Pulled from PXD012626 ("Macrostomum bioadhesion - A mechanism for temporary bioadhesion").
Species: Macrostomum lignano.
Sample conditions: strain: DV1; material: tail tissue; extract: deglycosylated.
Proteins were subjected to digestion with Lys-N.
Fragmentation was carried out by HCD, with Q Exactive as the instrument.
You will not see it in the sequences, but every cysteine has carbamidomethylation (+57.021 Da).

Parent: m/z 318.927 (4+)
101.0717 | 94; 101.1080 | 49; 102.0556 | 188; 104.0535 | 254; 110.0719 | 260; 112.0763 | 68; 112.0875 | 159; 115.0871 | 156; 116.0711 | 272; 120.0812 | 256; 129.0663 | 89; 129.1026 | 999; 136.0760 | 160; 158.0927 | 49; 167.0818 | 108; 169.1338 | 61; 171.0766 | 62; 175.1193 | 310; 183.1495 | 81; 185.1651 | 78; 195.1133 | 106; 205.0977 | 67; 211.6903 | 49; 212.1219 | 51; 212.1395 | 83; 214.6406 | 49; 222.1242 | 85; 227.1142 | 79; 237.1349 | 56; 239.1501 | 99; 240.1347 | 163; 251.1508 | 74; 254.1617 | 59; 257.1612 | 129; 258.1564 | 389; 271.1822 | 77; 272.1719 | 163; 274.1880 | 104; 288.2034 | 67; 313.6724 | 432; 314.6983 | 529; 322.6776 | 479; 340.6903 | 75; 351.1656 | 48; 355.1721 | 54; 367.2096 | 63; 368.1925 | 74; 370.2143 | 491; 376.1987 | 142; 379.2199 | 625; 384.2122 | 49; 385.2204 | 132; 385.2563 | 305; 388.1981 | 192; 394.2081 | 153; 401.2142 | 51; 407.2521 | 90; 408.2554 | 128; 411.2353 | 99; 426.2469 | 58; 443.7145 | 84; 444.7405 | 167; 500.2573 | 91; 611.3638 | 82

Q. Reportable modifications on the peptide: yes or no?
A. The answer is no.

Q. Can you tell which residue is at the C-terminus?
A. That is leucine or isoleucine (L/I).

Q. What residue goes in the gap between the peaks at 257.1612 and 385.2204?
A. Peak-to-peak difference 128.0592; matches glutamine (Q), residue mass 128.0586.

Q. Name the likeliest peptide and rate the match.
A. KQQMESRPRL
Chance of being right: 99%

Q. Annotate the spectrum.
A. 288.2034 (y(2)+), 385.2563 (y(3)+), 271.1822 (y(4)++), 314.6983 (y(5)++), 379.2199 (y(6)++), 444.7405 (y(7)++), 257.1612 (b(2)+), 385.2204 (b(3)+), 611.3638 (y(5)-NH3+), 370.2143 (y(6)-H2O++), 500.2573 (y(8)-NH3++), 239.1501 (b(2)-H2O+), 240.1347 (b(2)-NH3+), 367.2096 (b(3)-H2O+), 368.1925 (b(3)-NH3+), 101.1080 (a(1)+), 101.0717 (immonium Q), 102.0556 (immonium E), 104.0535 (immonium M), 112.0875 (immonium R-NH3)

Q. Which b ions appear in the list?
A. b2 and b3.

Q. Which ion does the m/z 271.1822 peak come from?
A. The ion y(4)++ gives the peak at m/z 271.1822; it corresponds to the last 4 residues (RPRL), charge 2+.

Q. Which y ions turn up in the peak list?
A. y2, y3, y4, y5, y6 and y7.